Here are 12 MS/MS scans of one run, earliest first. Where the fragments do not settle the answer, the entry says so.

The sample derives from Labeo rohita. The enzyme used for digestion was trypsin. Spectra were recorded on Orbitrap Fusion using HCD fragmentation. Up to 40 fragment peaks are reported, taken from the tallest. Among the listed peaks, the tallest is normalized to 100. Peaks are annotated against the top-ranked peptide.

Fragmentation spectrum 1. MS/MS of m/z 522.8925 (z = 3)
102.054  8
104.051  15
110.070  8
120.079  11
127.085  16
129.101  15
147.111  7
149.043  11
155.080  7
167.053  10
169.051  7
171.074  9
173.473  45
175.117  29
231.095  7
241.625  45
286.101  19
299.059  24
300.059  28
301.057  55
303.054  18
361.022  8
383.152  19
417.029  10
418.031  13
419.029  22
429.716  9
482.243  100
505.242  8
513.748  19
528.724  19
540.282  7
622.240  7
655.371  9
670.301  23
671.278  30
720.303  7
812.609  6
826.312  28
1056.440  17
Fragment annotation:
y4	482.243
y4 2+	241.625
y1	175.117
y6	670.301
internal-PP(+15.99)GD	383.152
internal-P(+15.99)GD	286.101
y10 2+	528.724
y10	1056.440
imm. M	104.051
imm. H	110.070
imm. E	102.054
Peptide: AGPP(+15.99)GDP(+15.99)GSEGMP(+15.99)GHR
P(correct): 35%

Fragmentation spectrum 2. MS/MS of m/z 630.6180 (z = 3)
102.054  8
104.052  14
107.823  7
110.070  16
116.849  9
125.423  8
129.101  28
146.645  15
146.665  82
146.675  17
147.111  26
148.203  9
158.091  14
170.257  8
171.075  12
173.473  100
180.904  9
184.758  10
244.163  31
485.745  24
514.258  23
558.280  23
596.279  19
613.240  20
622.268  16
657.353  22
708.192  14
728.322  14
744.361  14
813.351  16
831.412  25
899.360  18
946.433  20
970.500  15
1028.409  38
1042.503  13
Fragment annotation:
y2	244.163
y1-H2O	129.101
y1	147.111
y8	831.412
y5	558.280
y6	657.353
y9	946.433
b7	813.351
imm. H	110.070
imm. M	104.052
Peptide: TRSHTDN(+0.98)MDSSVDQAPK
P(correct): 60%
Alternatives: TRSHTDNMDSSVDQAPK via the M+1 peak, 25%
A deamidated peptide is hard to tell from a heavier isotope of the unmodified one.

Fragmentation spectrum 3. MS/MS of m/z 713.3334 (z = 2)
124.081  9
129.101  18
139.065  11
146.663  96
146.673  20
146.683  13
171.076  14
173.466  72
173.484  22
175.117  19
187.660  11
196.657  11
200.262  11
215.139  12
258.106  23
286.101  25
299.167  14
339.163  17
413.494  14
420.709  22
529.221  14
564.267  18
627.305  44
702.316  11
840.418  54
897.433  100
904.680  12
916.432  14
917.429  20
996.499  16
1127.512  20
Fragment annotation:
y9	897.433
y8	840.418
y13 2+	627.305
b3	286.101
a3	258.106
y8 2+	420.709
y1	175.117
y10	996.499
b6	529.221
internal-P(+15.99)G	171.076
Peptide: GDP(+15.99)GSVGP(+15.99)P(+15.99)GPVGER
P(correct): 20%
Alternatives: GDP(+15.99)GSVGPP(+15.99)GP(+15.99)VGER, 20%
Same sequence; the site is what is uncertain.

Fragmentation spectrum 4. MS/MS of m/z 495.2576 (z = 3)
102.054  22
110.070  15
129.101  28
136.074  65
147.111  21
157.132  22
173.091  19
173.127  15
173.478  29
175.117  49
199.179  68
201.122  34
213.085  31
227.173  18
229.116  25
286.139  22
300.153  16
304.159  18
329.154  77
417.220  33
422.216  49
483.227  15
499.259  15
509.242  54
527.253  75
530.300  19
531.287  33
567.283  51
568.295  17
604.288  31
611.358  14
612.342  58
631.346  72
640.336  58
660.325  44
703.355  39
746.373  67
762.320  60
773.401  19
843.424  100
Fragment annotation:
y7	843.424
b3	329.154
b5	527.253
y5	631.346
y6	746.373
b6	640.336
a6	612.342
b5-H2O	509.242
y7 2+	422.216
y1	175.117
y3	417.220
internal-DP	213.085
y4	530.300
a5	499.259
Peptide: RGDPTLPDTINQR via the M+1 peak
P(correct): 90%
Modifications: none; Elemental formula: C61H103N21O22; Calculated monoisotopic mass: 1481.7587 Da; Protein match: Basement membrane-specific heparan sulfate proteoglycan core-like protein (ROHU_029862, A0A498LVR7)

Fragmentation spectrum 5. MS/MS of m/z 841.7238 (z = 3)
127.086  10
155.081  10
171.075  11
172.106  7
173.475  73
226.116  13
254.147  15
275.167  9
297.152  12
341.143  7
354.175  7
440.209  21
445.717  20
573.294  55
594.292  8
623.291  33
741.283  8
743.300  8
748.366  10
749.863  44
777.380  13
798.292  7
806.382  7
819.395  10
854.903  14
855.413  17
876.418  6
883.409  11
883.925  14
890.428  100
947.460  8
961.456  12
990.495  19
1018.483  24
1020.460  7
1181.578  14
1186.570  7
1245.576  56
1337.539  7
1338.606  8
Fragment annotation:
y10	890.428
y7	573.294
y18 2+	749.863
y12	1018.483
y10 2+	445.717
y20 2+	854.903
internal-AGP	226.116
y9	777.380
internal-AAGP	297.152
y11	961.456
internal-P(+15.99)G	171.075
y21 2+	883.409
internal-GP	155.081
internal-GP-CO	127.086
y3	275.167
b10-NH3	798.292
y19 2+	806.382
y14	1186.570
Peptide: GNDGNTGAAGPP(+15.99)GPTGPAGAP(+15.99)GFP(+15.99)GGAGAK
P(correct): 35%

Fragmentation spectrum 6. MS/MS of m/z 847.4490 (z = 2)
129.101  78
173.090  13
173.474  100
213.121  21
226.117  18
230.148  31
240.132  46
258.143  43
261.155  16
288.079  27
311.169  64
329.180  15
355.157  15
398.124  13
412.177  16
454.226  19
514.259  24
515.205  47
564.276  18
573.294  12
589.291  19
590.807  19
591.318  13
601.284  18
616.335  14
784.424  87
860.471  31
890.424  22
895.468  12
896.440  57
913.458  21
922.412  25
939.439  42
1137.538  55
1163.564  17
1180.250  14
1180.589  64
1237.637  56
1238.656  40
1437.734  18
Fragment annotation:
y8	784.424
a1	129.101
b3-H2O	311.169
y9-NH3	896.440
y13	1237.637
b2-H2O	240.132
b2	258.143
a2	230.148
b5	514.259
y9	913.458
y12 2+	590.807
internal-PAG	226.117
y2	261.155
b3	329.180
internal-EPAG	355.157
y6	616.335
internal-TA	173.090
y9-H2O	895.468
Peptide: (+57.02)-VTAQGPGLEPAGNIANK
P(correct): 70%

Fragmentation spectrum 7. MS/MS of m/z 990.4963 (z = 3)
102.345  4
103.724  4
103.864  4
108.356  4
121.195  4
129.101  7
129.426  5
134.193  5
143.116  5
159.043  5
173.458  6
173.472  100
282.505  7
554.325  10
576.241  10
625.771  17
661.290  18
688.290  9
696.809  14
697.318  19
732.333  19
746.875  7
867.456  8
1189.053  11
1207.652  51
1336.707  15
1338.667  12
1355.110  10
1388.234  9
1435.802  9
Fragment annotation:
y12	1207.652
b16 2+	732.333
b6	661.290
b13 2+	625.771
y13	1336.707
b15 2+	696.809
y5	554.325
b12 2+	576.241
b15-NH3 2+	688.290
y14	1435.802
y1-H2O	129.101
Peptide: KSEN(+0.98)NSSSSSAAVAAAAVEPSPVTTAPNPVK
P(correct): 40%
Alternatives: KSENN(+0.98)SSSSSAAVAAAAVEPSPVTTAPNPVK, 40%
Same sequence; the site is what is uncertain.

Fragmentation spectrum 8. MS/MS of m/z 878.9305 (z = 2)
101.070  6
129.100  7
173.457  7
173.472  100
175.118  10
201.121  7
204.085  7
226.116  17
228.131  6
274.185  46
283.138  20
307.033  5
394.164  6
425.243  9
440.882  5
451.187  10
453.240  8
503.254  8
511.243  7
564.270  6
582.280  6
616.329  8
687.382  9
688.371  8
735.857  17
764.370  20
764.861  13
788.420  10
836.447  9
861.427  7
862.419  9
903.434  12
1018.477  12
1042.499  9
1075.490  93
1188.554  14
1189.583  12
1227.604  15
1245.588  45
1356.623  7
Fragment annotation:
y10	1075.490
y2	274.185
y12	1245.588
y15 2+	764.370
internal-GPQ	283.138
internal-PQ	226.116
y14 2+	735.857
y12-H2O	1227.604
y9	1018.477
y8	903.434
y7	788.420
y1	175.118
y6	687.382
y4	503.254
internal-PQGIG	453.240
y5	616.329
a2	201.121
y13-NH3	1356.623
b5	511.243
imm. Q	101.070
internal-LN	228.131
Peptide: VEGPQGIGDDTALNDVR via the M+1 peak
P(correct): 99%
Modifications: none; Elemental formula: C72H118N22O29; Calculated monoisotopic mass: 1754.8435 Da; Protein match: Vitelline membrane outer layer 1-like protein (ROHU_022121, A0A498MYL9)

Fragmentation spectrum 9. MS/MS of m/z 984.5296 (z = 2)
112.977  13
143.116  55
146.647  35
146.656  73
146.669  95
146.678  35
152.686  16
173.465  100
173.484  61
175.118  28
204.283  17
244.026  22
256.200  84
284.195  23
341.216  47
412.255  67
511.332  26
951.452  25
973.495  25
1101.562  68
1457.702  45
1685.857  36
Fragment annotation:
a2	256.200
y10	1101.562
b4	412.255
a1	143.116
b3	341.216
y1	175.118
b5	511.332
y9	973.495
b2	284.195
Peptide: (+57.02)-IIGAVDQIQQTQAGLEAR
P(correct): 40%

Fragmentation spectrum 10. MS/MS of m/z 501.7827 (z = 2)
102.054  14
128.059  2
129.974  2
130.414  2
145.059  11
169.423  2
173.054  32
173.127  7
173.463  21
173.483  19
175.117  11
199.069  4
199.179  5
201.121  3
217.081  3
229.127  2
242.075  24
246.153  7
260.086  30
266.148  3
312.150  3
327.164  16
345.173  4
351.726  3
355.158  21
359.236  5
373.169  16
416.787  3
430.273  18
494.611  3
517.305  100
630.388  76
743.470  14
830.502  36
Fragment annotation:
y5	517.305
y6	630.388
y8	830.502
b1	173.054
b2	260.086
b2-H2O	242.075
b3-H2O	355.158
y4	430.273
b3	373.169
y7	743.470
imm. E	102.054
a1	145.059
y1	175.117
internal-SL-CO	173.127
y2	246.153
y3	359.236
a3	345.173
internal-SL	201.121
y2-NH3	229.127
Peptide: (+43.01)-ESLISALAR
P(correct): 90%
Modifications: carbamylation on the N-terminus; Elemental formula: C42H75N13O15; Calculated monoisotopic mass: 1001.5506 Da; Protein match: Collagen alpha-3(VI) chain-like protein (ROHU_018803, A0A498NB91)

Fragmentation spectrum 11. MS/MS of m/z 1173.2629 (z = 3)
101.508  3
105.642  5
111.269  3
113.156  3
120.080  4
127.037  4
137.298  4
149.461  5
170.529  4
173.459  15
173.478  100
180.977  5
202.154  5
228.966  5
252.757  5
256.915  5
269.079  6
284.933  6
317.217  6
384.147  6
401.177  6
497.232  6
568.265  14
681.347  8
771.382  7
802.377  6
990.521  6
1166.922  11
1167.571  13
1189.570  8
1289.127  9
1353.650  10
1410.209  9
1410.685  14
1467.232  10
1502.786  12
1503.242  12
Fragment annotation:
b6-NH3	568.265
precursor-H2O 3+	1166.922
y25 2+	1353.650
y26 2+	1410.209
y24 2+	1289.127
y22 2+	1189.570
b7-NH3	681.347
b4-NH3	384.147
y14 2+	802.377
b5-NH3	497.232
y3	317.217
b4	401.177
imm. F	120.080
Peptide: QNTGIALLEAQAATGFIVDPSRNEC(+57.02)LTVDDAVK via the M+1 peak
P(correct): 60%

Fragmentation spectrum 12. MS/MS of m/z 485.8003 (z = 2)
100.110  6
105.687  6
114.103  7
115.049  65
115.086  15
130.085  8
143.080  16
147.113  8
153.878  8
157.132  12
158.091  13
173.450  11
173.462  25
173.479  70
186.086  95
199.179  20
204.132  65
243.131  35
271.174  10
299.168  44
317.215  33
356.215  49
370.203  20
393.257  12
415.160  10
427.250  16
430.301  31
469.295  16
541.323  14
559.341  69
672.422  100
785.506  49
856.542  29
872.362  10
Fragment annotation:
y6	672.422
b2	186.086
y5	559.341
y2	204.132
b1	115.049
y7	785.506
internal-LLE	356.215
b3	299.168
internal-LE	243.131
y3	317.215
y4	430.301
y8	856.542
internal-ALLE	427.250
internal-LLEL	469.295
a2	158.091
y7 2+	393.257
a3	271.174
y1	147.113
y1-NH3	130.085
Peptide: (+43.01)-AALLELLGK
P(correct): 90%
Modifications: carbamylation on the N-terminus; Elemental formula: C44H79N11O13; Calculated monoisotopic mass: 969.5859 Da